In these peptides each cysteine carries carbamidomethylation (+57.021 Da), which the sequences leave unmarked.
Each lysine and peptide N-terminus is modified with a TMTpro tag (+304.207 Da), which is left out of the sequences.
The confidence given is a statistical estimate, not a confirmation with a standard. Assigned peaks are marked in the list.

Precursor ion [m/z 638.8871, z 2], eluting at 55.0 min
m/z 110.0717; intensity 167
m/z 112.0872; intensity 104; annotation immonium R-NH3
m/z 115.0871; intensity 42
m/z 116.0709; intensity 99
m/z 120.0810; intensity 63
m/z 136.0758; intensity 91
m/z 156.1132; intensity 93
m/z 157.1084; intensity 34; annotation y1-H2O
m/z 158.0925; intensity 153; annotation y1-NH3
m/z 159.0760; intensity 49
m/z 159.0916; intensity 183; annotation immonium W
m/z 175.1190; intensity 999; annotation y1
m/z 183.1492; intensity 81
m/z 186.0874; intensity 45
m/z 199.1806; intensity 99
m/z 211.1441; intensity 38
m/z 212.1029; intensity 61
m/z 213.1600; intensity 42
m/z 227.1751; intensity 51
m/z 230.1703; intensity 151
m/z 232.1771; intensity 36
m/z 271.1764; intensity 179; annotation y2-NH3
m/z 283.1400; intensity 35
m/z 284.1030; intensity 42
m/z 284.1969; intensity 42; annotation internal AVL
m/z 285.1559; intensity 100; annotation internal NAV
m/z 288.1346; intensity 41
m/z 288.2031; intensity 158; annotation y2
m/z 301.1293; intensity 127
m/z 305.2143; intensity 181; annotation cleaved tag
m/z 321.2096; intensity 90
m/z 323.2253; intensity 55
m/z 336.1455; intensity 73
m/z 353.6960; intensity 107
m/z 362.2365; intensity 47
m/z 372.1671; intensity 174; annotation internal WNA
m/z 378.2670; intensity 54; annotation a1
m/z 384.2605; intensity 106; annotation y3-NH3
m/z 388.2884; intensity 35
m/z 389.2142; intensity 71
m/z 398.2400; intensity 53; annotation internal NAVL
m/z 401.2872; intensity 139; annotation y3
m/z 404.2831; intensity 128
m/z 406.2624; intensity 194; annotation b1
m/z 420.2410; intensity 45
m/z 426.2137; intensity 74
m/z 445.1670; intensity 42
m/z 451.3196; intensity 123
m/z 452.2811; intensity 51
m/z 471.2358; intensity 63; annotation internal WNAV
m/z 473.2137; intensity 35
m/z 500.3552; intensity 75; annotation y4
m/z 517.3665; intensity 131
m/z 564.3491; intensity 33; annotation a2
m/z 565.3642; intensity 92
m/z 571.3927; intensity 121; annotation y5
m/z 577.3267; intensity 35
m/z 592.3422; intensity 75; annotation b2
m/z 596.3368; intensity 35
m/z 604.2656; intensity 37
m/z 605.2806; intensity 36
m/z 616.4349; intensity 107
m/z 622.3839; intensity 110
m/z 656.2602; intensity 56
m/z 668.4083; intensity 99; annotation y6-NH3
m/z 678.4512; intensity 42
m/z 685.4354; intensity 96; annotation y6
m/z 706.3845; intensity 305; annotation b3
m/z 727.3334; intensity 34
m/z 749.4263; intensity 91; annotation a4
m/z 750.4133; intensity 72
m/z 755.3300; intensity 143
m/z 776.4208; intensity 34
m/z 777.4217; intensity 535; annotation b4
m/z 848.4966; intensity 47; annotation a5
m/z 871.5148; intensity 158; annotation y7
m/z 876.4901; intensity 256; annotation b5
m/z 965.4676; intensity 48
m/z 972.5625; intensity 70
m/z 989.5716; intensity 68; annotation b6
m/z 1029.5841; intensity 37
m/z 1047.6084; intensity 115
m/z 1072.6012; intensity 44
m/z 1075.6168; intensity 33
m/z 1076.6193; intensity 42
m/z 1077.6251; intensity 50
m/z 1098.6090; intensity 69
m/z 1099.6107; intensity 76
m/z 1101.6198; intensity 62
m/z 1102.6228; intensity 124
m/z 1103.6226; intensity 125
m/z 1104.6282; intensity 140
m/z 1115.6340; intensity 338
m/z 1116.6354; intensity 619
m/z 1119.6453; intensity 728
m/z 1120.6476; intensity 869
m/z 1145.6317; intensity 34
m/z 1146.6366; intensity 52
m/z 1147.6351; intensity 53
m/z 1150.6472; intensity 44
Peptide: TWNAVLLR
Estimated probability: 99%
Lower-ranked matches: none
Chemical formula: C53[13C]7H98N14[15N]2O14
Error: -2.2 ppm
Cleavages seen: 7 of 7
From protein: UDP-glucose 4-epimerase (GALE, Q14376)
Position in protein: 177-184
Protein's organism: Homo sapiens
Stretches of unproven order: none

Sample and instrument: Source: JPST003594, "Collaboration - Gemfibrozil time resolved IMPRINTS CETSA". Origin (species): Homo sapiens. Sample conditions: strain: PC3; fraction: 18. Peptides were produced with trypsin as the protease. Acquisition details: instrument Q Exactive, fragmentation HCD.